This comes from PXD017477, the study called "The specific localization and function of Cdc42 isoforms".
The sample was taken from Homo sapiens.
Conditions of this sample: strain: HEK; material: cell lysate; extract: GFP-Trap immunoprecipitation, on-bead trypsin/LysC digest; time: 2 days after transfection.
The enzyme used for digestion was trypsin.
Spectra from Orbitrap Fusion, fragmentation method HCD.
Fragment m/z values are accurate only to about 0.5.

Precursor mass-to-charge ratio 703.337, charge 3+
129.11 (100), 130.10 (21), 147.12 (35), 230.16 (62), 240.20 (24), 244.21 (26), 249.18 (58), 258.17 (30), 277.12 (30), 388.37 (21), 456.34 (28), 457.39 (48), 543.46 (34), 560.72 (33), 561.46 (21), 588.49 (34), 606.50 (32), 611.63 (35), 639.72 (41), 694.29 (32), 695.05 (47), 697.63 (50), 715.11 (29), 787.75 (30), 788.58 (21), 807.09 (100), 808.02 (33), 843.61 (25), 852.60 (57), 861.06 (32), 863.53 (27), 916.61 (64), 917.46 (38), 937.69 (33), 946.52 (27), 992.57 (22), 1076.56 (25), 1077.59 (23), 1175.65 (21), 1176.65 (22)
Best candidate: FEKEFTDHQETQAELQK - 99%
Elemental formula: C92H138N24O33
Protein match: Protein diaphanous homolog 3 (DIAPH3, Q9NSV4)
Measured neutral mass: 2106.989 Da
Peaks accounted for:
129.11 100 y1-H2O
130.10 21 n/a
147.12 35 y1
230.16 62 n/a
240.20 24 n/a
244.21 26 n/a
249.18 58 a2
258.17 30 y2-NH3
277.12 30 b2
388.37 21 y3 or b9(3+)
456.34 28 n/a
457.39 48 n/a
543.46 34 n/a
560.72 33 n/a
561.46 21 n/a
588.49 34 y5
606.50 32 y10(2+)
611.63 35 y15(3+)
639.72 41 n/a
694.29 32 n/a
695.05 47 n/a
697.63 50 precursor-H2O(3+)
715.11 29 n/a
787.75 30 y13(2+)
788.58 21 n/a
807.09 100 n/a
808.02 33 n/a
843.61 25 y14-H2O(2+)
852.60 57 y14(2+)
861.06 32 b14(2+)
863.53 27 n/a
916.61 64 y15(2+)
917.46 38 n/a
937.69 33 n/a
946.52 27 y8
992.57 22 n/a
1076.56 25 n/a
1077.59 23 n/a
1175.65 21 n/a
1176.65 22 n/a